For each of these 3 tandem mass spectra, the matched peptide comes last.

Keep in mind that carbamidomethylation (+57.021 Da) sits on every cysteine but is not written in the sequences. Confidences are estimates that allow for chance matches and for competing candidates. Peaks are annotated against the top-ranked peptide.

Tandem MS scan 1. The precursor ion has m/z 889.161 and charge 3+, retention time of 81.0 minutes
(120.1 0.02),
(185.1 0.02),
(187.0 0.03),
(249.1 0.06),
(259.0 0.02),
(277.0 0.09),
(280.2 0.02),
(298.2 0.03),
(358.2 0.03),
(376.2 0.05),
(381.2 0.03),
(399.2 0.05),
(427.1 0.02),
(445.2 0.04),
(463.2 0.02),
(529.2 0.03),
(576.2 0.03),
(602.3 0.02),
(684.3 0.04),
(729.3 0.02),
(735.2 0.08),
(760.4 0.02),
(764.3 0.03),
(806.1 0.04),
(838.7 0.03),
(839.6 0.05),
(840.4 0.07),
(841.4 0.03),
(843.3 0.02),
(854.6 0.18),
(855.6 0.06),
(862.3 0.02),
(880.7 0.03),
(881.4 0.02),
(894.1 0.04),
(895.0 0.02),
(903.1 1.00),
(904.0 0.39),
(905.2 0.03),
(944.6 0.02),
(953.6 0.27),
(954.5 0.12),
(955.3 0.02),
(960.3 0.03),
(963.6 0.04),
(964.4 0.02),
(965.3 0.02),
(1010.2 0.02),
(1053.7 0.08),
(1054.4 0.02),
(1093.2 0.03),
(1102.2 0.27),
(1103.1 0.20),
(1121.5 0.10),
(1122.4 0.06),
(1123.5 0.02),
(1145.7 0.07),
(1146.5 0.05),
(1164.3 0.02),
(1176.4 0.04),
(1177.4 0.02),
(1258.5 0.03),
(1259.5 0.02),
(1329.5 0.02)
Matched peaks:
* 529.2 = y4+
* 840.4 = y7+ +PTI
* 1121.5 = y10+ +PAL
* 806.1 = y15++
* 854.6 = y16++ +P
* 903.1 = y17++ +P
* 1010.2 = y19++ +LT
* 1053.7 = y20++ +S
* 1102.2 = y21++ +P
* 735.2 = y21+++
* 1145.7 = y22++ +S
* 277.0 = b2+ +EF
* 376.2 = b3+ +V
* 463.2 = b4+ +S
* 760.4 = b7+ +PSL
* 259.0 = b2-H2O+
* 358.2 = b3-H2O+
* 445.2 = b4-H2O+
* 843.3 = b8-H2O+
* 249.1 = a2+
* 953.6 = y18++ or y8+
* 120.1 = F immonium
* 841.4 = y7+ 13C
* 1122.4 = y10+ 13C
Ranking: {"EFVSPSLTPPPAIAHPALPTIPERK": "almost certain, 99%"}
Mods: none; Intensity explained: 60%; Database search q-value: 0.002; From protein: Unconventional prefoldin RPB5 interactor 1 (URI1, O94763); Observed mass: 2664.461 Da

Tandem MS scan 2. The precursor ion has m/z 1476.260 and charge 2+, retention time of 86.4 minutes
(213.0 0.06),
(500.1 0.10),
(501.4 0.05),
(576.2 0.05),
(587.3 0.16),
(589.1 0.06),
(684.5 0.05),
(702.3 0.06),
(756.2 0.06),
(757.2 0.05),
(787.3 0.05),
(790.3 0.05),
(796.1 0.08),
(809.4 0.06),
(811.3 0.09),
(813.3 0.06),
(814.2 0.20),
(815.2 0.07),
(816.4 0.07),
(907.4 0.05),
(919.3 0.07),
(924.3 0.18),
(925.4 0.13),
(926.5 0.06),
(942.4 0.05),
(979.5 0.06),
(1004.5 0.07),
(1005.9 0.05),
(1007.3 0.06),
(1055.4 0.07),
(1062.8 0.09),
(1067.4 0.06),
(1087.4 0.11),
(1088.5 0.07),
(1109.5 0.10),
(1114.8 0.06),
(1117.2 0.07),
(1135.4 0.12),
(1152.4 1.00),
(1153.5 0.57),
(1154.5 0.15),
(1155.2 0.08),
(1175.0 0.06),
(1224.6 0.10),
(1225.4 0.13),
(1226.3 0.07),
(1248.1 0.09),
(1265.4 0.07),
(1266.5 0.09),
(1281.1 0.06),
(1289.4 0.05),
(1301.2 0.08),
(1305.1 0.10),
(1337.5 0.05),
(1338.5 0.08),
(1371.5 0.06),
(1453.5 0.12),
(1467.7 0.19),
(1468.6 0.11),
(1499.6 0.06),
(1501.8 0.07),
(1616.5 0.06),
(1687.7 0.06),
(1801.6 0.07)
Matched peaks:
* 500.1 = y4+
* 587.3 = y5+ +S
* 814.2 = y7+ +IN
* 942.4 = y8+ +Q
* 1055.4 = y9+ +L
* 1152.4 = y10+ +P
* 1265.4 = y11+ +I
* 1499.6 = y13+ +AY
* 1248.1 = y21++
* 1305.1 = y23++ +GG
* 213.0 = b2+ +LV
* 811.3 = b8+
* 1087.4 = b10+ +LY
* 1224.6 = b11+ +H
* 1337.5 = b12+ +L
* 907.4 = b9-NH3+
* 924.3 = b9+ or y8-H2O+
* 1135.4 = y10-NH3+ or y19++
* 815.2 = y7+ 13C
* 1088.5 = b10+ 13C
* 1153.5 = y10+ 13C
Ranking: {"LVMGGPQQLYHLDAYIPLQINSHESK": "almost certain, 99%"}
Mods: none; Intensity explained: 51%; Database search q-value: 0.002; From protein: PIH1 domain-containing protein 1 (PIH1D1, Q9NWS0); Observed mass: 2950.505 Da

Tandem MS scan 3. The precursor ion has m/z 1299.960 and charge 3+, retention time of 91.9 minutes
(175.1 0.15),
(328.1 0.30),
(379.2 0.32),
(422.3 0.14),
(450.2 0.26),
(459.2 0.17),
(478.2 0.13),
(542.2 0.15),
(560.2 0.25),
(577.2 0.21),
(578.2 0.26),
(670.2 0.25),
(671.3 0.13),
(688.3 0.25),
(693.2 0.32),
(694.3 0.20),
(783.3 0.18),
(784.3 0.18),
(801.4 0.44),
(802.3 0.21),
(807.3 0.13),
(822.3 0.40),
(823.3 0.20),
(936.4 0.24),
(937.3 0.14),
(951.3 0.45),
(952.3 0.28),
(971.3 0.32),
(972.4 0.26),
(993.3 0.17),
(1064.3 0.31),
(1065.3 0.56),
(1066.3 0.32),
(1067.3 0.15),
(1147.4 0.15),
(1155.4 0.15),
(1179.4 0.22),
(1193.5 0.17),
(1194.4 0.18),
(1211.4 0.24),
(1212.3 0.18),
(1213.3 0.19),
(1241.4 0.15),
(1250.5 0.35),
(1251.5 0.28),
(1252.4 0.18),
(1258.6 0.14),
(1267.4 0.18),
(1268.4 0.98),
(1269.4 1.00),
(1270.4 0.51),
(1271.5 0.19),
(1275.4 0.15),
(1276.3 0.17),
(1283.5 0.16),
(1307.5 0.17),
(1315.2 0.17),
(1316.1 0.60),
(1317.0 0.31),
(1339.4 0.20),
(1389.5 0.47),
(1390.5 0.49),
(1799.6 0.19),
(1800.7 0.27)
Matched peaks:
* 175.1 = y1+ +R
* 379.2 = y3+ +GF
* 450.2 = y4+ +A
* 578.2 = y5+ +Q
* 693.2 = y6+ +D
* 822.3 = y7+ +E
* 951.3 = y8+ +E
* 1064.3 = y9+ +L
* 1211.4 = y10+ +M(+15.99)
* 1339.4 = y11+ +Q
* 670.2 = y11++
* 783.3 = y13++ +LL
* 971.3 = b8+
* 1155.4 = b10+ +PS
* 1268.4 = b11+ +I
* 560.2 = y5-H2O+
* 1193.5 = y10-H2O+
* 1194.4 = y10-NH3+
* 1250.5 = b11-H2O+
* 823.3 = y7+ 13C
* 952.3 = y8+ 13C
* 1212.3 = y10+ 13C
Ranking: {"VFINICHSPSIPPPADVTEEELLQM(+15.99)LEEDQAGFR": "highly likely, 90%"}
Mods: oxidation on M25; Intensity explained: 37%; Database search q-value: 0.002; From protein: PIH1 domain-containing protein 1 (PIH1D1, Q9NWS0); Observed mass: 3896.858 Da

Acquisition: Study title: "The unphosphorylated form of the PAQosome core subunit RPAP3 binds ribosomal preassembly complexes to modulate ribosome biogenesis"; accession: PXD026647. The sample derives from Homo sapiens. The study asks whether phosphorylation of the PAQosome core subunit RPAP3 at Ser116, Ser119 and Ser121 controls which client proteins it binds. FLAG-tagged wild-type and phospho-null or phospho-mimetic RPAP3 mutants, RPAP3 with CK2 inhibitors (CX-4945, TBB) or DMSO, and ribosome assembly factors after siRNA silencing of PAQosome subunits were affinity-purified from HEK293T cells and analysed by mass spectrometry. The sample: strain: HEK293T; material: cells; extract: anti-FLAG affinity purification. Proteolysis: trypsin. Which instrument? Orbitrap Fusion. MS2 resolution: low (0.5 m/z tolerance).